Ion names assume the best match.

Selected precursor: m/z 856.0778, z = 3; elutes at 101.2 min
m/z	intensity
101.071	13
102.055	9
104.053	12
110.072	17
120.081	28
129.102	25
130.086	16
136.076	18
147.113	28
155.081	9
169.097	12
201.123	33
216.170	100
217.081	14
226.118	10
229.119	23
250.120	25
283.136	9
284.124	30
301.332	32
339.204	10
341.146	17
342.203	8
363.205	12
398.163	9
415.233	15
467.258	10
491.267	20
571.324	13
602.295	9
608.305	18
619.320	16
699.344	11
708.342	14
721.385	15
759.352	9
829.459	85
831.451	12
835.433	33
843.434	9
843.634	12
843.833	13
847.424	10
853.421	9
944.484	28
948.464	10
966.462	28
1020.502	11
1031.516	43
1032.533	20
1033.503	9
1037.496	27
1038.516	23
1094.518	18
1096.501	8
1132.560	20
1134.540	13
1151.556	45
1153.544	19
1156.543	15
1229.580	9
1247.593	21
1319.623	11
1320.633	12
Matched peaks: immonium Q = 101.07, immonium E = 102.06, immonium M = 104.05, immonium H = 110.07, y1-H2O = 129.10, y1-NH3 = 130.09, y1 = 147.11, int GP = 155.08, int PA = 169.10, a2 = 201.12, int DT = 217.08, int GPA = 226.12, b2 = 229.12, y2 = 250.12, int PAD = 284.12, int PLQ = 339.20, int GPAD = 341.15, b3 = 342.20, y3 = 363.21, y7^2 = 415.23, int PLQQ = 467.26, y4 = 491.27, y5-NH3 = 602.30, b5 = 608.31, y5 = 619.32, y13-H2O^2 = 699.34, y13^2 = 708.34, b6 = 721.39, b15-H2O^2 = 759.35, y7 = 829.46, b7 = 835.43, y8 = 944.48, b8-H2O = 948.46, b8 = 966.46, y9 = 1031.52, b9 = 1037.50, b10 = 1094.52, y10 = 1132.56, b11-NH3 = 1134.54, b11 = 1151.56, y11-H2O = 1229.58, y11 = 1247.59, b13 = 1319.62, b13 13C = 1320.63
Peptide: DIIEHLNMAGGPADTSDPLQQICK
Confidence: 0.99
Other possibilities: none close
Molecular formula: C108H176N30O38S2 | Error: -3.4 ppm | Bond coverage: 19 of 23 | Organism: Mus musculus | Neutral mass: 2565.212 Da | Order not shown by the fragments: D1-I2, E4-H5, P12-A13, P18-L19

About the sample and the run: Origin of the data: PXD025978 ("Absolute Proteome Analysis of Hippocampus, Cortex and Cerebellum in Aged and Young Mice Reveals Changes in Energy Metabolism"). The sample originates from Mus musculus. Recorded for this sample: strain: C57BL/10J; extract: SDS lysate, MED FASP LysC and trypsin digest. Proteolysis: trypsin. Acquisition details: instrument Q Exactive HF, fragmentation HCD.